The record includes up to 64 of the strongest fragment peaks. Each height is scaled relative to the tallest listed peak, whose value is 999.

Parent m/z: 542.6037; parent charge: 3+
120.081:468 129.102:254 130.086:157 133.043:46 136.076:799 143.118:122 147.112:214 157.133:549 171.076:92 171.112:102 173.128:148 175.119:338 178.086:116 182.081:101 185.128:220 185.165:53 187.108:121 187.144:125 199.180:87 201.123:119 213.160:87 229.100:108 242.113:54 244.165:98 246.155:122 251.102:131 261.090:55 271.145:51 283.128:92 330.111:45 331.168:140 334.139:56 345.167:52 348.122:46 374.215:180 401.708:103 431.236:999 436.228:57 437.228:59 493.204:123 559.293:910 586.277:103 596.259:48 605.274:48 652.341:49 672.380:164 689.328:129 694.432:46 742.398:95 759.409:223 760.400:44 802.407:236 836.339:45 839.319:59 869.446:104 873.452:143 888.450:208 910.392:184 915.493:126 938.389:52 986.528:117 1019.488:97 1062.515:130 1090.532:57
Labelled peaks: 175.12 is y1 +R, 246.16 is y2 +A, 374.22 is y4 +GA, 431.24 is y5 +G, 559.29 is y6 +Q, 672.38 is y7 +I, 759.41 is y8 +S, 888.45 is y9 +E, 1019.49 is y10 +M, 1090.53 is y11 +A, 185.13 is b2 +AL, 157.13 is a2, 173.13 is int SI-28, 201.12 is int SI, 251.10 is int YS, 261.09 is int ME, 330.11 is int MES-18, 348.12 is int MES, 136.08 is imm(Y)
Top candidate: ALYSTAMESIQGGAAR
Conf.: 0.99
Monoisotopic mass: 1624.7879 Da
Error: +0.8 ppm
Bonds covered: 11 of 15
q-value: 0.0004
From protein: Phosphatidylinositol 4-phosphate 5-kinase type-1 gamma (Pip5k1c, O70161)
Species: Mus musculus
Stretches of unproven order: A1-L2, Y3-T5, G13-A14

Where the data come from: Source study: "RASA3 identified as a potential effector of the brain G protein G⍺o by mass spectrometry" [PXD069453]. The biological source of the sample is Mus musculus. Conditions of this sample: material: whole brain lysate immunoprecipitate; treatment: anti-Gαo IP, GDP; dose: 100 µM nucleotide; extract: gel plug in-gel tryptic digest. Proteins were proteolysed with trypsin. MS2 spectra: HCD, acquired on Q Exactive Plus.